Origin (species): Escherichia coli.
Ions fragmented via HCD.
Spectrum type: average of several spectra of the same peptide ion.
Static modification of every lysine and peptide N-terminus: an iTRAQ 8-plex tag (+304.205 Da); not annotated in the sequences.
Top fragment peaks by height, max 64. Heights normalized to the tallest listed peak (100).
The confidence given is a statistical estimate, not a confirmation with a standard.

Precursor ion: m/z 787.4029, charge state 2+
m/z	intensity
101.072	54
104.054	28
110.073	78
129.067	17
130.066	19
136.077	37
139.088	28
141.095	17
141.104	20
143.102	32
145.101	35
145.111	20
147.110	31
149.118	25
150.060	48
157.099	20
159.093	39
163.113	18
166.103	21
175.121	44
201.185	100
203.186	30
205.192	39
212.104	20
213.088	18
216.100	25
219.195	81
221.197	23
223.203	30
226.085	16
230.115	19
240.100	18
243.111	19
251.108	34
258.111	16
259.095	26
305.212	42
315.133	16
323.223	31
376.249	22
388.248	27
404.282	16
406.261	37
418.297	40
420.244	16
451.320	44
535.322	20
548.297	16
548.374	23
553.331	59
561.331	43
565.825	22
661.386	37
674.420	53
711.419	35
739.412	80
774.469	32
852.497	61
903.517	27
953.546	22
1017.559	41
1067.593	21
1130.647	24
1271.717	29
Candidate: TFWITNQQTM
Estimated confidence: high
Modifications: only the fixed ones; Calculated monoisotopic mass: 1572.7913 Da; Cleavages seen: 8 of 9; Species: Escherichia coli
Peak labels:
101.072	54	immonium Q
104.054	28	immonium M
110.073	78	unknown
129.067	17	unknown
130.066	19	unknown
136.077	37	unknown
139.088	28	unknown
141.095	17	unknown
141.104	20	unknown
143.102	32	unknown
145.101	35	unknown
145.111	20	unknown
147.110	31	unknown
149.118	25	unknown
150.060	48	y1+
157.099	20	unknown
159.093	39	immonium W
163.113	18	unknown
166.103	21	unknown
175.121	44	unknown
201.185	100	unknown
203.186	30	unknown
205.192	39	unknown
212.104	20	unknown
213.088	18	unknown
216.100	25	unknown
219.195	81	unknown
221.197	23	unknown
223.203	30	unknown
226.085	16	unknown
230.115	19	unknown
240.100	18	unknown
243.111	19	unknown
251.108	34	y2+
258.111	16	unknown
259.095	26	unknown
305.212	42	tag ion
315.133	16	unknown
323.223	31	unknown
376.249	22	unknown
388.248	27	unknown
404.282	16	unknown
406.261	37	b1+
418.297	40	unknown
420.244	16	unknown
451.320	44	unknown
535.322	20	b2-H2O+
548.297	16	int. FWIT
548.374	23	unknown
553.331	59	b2+
561.331	43	unknown
565.825	22	unknown
661.386	37	unknown
674.420	53	unknown
711.419	35	a3+
739.412	80	b3+
774.469	32	unknown
852.497	61	b4+
903.517	27	unknown
953.546	22	b5+
1017.559	41	unknown
1067.593	21	b6+
1130.647	24	unknown
1271.717	29	unknown